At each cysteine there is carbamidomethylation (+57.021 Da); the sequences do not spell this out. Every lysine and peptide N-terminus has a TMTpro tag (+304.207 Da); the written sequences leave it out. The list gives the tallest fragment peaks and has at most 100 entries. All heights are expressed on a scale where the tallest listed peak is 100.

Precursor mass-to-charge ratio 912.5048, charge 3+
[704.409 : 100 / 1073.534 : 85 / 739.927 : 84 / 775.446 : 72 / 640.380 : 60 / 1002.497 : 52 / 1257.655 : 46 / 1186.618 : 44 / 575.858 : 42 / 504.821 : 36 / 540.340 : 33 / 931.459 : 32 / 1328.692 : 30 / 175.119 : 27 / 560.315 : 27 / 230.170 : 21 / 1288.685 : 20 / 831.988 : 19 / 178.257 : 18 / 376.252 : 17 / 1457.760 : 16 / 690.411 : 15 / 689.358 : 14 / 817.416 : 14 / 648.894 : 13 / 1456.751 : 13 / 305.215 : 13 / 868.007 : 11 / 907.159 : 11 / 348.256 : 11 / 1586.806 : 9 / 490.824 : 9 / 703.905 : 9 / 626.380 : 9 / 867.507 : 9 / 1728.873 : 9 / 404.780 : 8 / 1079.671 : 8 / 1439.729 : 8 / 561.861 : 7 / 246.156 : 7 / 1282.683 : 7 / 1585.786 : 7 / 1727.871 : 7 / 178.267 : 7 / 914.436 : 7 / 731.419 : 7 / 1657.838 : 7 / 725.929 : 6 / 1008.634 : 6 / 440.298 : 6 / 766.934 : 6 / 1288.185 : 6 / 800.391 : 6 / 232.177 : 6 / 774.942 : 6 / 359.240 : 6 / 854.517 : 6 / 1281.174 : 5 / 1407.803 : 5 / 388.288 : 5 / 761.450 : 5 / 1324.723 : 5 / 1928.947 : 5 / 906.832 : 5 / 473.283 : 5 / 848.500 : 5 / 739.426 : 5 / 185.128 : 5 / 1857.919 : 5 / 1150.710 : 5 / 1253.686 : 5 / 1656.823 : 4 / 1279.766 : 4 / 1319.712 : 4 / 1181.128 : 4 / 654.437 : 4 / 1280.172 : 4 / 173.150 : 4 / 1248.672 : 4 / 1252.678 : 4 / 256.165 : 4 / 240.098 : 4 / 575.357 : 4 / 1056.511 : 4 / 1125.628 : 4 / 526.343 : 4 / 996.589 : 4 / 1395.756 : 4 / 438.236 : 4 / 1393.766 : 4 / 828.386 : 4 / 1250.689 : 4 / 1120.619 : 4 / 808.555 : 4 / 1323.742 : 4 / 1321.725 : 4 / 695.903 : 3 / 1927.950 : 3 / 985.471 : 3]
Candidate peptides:
1) AKAEAAEQAALAANQESNIAR	confident
Modifications: only the fixed ones
Calculated monoisotopic mass: 2734.4859 Da
Precursor mass error: +2.4 ppm
Share of listed intensity explained: 78%
Bond coverage: 20 of 20
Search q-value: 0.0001
Source protein: Junctophilin-2 (Jph2, Q9ET78)
Taxon: Mus musculus
Precursor neutral mass: 2734.493 Da
Peak identities: 175.119 -> y1, 185.128 -> internal AL, 246.156 -> y2, 256.165 -> internal AAL, 305.215 -> cleaved tag, 348.256 -> a1, 359.240 -> y3, 376.252 -> b1, 404.780 -> b2++, 440.298 -> b3++, 473.283 -> y4, 504.821 -> b4++, 540.340 -> b5++, 560.315 -> y5, 575.858 -> b6++, 640.380 -> b7++, 689.358 -> y6, 704.409 -> b8++, 731.419 -> b9-NH3++, 739.927 -> b9++, 766.934 -> b10-NH3++, 775.446 -> b10++, 800.391 -> y7-NH3, 808.555 -> b2, 817.416 -> y7, 831.988 -> b11++, 867.507 -> b12++, 868.007 -> b12++ isotope, 906.832 -> prec-NH3+++, 907.159 -> prec-NH3+++ isotope, 914.436 -> y8-NH3, 931.459 -> y8, 985.471 -> y9-NH3, 1002.497 -> y9, 1008.634 -> b4, 1056.511 -> y10-NH3, 1073.534 -> y10, 1079.671 -> b5, 1150.710 -> b6, 1186.618 -> y11, 1257.655 -> y12, 1328.692 -> y13, 1407.803 -> b8, 1439.729 -> y14-NH3, 1456.751 -> y14, 1457.760 -> y14 isotope, 1585.786 -> y15, 1656.823 -> y16, 1657.838 -> y16 isotope, 1727.871 -> y17, 1728.873 -> y17 isotope, 1927.950 -> y19, 1928.947 -> y19 isotope

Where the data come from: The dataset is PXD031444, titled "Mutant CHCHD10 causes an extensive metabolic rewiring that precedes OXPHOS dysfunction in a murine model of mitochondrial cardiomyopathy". Derived from Mus musculus. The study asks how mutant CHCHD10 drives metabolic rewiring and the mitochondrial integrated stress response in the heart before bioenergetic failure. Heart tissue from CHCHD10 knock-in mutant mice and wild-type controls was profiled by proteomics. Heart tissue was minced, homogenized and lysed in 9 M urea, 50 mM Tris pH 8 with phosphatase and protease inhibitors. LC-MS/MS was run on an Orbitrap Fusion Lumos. Sample details: material: heart. Proteolysis was carried out with trypsin. These are HCD spectra acquired on Orbitrap Fusion Lumos.